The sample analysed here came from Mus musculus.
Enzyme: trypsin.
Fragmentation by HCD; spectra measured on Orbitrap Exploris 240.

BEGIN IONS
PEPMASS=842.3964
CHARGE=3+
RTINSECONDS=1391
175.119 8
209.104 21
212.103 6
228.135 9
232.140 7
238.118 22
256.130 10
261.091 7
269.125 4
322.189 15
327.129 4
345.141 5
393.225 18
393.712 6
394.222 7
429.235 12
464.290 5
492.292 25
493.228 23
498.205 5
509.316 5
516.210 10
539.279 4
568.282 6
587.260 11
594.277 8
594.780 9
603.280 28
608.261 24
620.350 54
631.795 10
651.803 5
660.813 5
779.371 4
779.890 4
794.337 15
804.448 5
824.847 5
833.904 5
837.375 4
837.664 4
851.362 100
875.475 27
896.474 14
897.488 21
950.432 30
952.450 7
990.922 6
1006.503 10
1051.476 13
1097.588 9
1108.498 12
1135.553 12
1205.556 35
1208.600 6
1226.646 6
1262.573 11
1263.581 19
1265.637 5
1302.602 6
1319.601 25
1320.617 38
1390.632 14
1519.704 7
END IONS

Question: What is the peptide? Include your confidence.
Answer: AHLAVQPSAMEAGGPGTVGWDSSSGR
How sure: 0.99

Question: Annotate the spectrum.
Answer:
ion	m/z
y1	175.119
b2	209.104
internal GGP	212.103
internal VQ	228.135
y2	232.140
y5-H2O^2	238.118
internal PSA	256.130
internal ME	261.091
internal GGPG	269.125
b3	322.189
b4	393.225
b8-H2O^2	393.712
b9-H2O^2	429.235
b5	492.292
y5	493.228
internal PSAME	516.210
b11^2	568.282
y12-H2O^2	594.277
y12-H2O^2+i	594.780
y12^2	603.280
y6	608.261
b6	620.350
y13^2	631.795
b14^2	660.813
b17-H2O^2	779.371
y7	794.337
b8	804.448
y8	851.362
b9	875.475
y9	950.432
b10	1006.503
y10	1051.476
y11	1108.498
b11	1135.553
y12	1205.556
y13	1262.573
y14	1319.601
b14	1320.617
y15	1390.632